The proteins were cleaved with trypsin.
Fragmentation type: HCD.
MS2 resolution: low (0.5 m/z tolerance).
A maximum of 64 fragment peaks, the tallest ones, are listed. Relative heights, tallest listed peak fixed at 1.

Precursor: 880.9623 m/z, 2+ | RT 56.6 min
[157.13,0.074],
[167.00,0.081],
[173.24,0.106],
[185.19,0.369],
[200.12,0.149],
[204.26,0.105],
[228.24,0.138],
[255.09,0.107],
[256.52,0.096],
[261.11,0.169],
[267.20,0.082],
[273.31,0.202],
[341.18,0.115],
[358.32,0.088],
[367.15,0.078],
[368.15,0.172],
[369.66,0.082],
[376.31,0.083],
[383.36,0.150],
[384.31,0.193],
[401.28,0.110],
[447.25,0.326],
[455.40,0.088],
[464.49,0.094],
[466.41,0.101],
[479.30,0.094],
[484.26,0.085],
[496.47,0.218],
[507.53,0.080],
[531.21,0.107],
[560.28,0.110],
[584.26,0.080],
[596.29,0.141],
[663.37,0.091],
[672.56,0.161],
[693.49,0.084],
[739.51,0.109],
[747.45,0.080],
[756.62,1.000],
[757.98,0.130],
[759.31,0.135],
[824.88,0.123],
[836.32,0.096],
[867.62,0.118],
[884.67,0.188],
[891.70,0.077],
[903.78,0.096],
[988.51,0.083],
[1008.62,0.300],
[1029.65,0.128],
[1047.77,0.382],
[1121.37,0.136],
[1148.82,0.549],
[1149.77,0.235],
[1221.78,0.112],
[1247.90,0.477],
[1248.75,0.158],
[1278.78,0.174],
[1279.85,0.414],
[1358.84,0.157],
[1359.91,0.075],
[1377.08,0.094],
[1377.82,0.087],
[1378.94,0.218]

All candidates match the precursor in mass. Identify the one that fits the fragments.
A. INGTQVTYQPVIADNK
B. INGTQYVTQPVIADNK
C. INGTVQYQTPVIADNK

Answer: A
The counts of b and y ions that match are 11 for A, 9 for B and 8 for C.

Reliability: 0.99
Assigned peaks:
| m/z | ion |
|---|---|
| 756.62 | y7 |
| 1148.82 | y10 |
| 1247.90 | y11 |
| 1047.77 | y9 |
| 447.25 | y4 |
| 1149.77 | y10 13C |
| 496.47 | b5-H2O |
| 884.67 | y8 |
| 261.11 | y2 |
| 1248.75 | y11 13C |
| 1358.84 | y12-NH3 |
| 200.12 | a2 |
| 596.29 | b6-NH3 |
| 228.24 | b2 |
| 1029.65 | y9-H2O |
| 824.88 | y15++ |
| 867.62 | y8-NH3 |
| 560.28 | y5 |
| 358.32 | a4 or y3-H2O |
| 988.51 | b9-NH3 |
| 376.31 | y3 |
| 267.20 | b3-H2O |
| 1359.91 | y12-NH3 13C |